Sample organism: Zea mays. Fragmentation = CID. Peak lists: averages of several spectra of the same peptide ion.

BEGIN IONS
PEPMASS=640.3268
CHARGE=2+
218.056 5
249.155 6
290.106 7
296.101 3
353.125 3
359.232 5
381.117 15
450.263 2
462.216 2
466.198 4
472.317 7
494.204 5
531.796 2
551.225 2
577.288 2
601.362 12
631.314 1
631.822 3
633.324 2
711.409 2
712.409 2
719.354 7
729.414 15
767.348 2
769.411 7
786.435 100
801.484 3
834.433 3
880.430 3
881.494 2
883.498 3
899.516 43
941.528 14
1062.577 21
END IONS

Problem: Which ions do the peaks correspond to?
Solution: 359.232 is y3 +IAR, 472.317 is y4 +L, 601.362 is y5 +E, 729.414 is y6 +Q, 786.435 is y7 +G, 899.516 is y8 +I, 450.263 is y8²⁺, 1062.577 is y9 +Y, 531.796 is y9²⁺, 218.056 is b2 +GC[Carbamidomethyl], 381.117 is b3 +Y, 494.204 is b4 +I, 551.225 is b5 +G, 711.409 is y6-H2O, 769.411 is y7-NH3, 353.125 is a3, 466.198 is a4, 631.314 is p-H2O²⁺

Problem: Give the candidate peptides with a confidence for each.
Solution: GC[Carbamidomethyl]YIGQELIAR, firm

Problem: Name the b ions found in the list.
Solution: b2, b3, b4 and b5.

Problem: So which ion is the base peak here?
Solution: m/z 786.435 is assigned as y7, that is, the last 7 residues (GQELIAR), charge 1+.

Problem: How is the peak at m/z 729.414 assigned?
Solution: At m/z 729.414 the ion is y6, which denotes the last 6 residues (QELIAR), charge 1+.

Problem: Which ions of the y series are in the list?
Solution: y3, y4, y5, y6, y7, y8 and y9.